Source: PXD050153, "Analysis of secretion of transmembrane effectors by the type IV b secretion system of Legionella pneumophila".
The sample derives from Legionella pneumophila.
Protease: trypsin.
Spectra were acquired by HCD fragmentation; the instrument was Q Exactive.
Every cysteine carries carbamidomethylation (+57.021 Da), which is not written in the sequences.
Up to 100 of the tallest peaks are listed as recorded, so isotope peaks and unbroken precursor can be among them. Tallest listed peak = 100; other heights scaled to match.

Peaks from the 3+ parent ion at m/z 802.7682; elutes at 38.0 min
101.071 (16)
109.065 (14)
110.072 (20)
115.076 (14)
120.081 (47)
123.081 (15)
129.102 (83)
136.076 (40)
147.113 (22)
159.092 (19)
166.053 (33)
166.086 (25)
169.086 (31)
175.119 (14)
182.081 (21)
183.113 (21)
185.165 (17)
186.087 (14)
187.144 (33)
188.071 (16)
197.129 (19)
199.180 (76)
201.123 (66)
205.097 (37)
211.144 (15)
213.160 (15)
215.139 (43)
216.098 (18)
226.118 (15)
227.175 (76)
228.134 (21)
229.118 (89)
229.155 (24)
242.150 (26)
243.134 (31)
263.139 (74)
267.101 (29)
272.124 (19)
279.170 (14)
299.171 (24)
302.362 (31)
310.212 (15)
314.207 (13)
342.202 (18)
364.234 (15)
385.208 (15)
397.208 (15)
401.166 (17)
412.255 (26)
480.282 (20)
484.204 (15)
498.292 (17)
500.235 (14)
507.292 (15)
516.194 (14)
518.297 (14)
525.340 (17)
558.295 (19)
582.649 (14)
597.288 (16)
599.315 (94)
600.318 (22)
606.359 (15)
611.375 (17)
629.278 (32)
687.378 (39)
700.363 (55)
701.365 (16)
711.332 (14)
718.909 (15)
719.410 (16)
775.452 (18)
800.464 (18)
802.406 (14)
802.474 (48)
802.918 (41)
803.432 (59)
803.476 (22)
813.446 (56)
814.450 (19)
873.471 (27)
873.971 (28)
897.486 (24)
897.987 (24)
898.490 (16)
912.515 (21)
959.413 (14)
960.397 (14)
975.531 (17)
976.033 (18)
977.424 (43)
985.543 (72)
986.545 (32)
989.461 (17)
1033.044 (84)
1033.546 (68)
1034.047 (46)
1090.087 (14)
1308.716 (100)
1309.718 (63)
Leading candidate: LDIN[+0.9840]GVEDLKPGELVITPSGPNK
Confidence in the match: 98%
Modifications: deamidation on N4
Monoisotopic mass: 2405.2690 Da
Error: +5.7 ppm
Backbone bonds with an ion: 12 of 22
Stretches of unproven order: L1-D2, G5-V6, E7-D8, P11-L14, P18-N22
Ions assigned:
129.102: y1-H2O
147.113: y1
201.123: a2
229.118: b2
272.124: internal N[+0.9840]GV
314.207: a3
342.202: b3
385.208: internal IN[+0.9840]GV
397.208: internal PGEL
401.166: internal DIN[+0.9840]G
599.315: y6
600.318: y6 iso1
700.363: y7
701.365: y7 iso1
718.909: y14++
719.410: y14++ iso1
775.452: y15++
813.446: y8
814.450: y8 iso1
897.486: y17++
897.987: y17++ iso1
898.490: y17++ iso2
912.515: y9
975.531: y19++
976.033: y19++ iso1
1033.044: y20++
1033.546: y20++ iso1
1034.047: y20++ iso2
1308.716: y13
1309.718: y13 iso1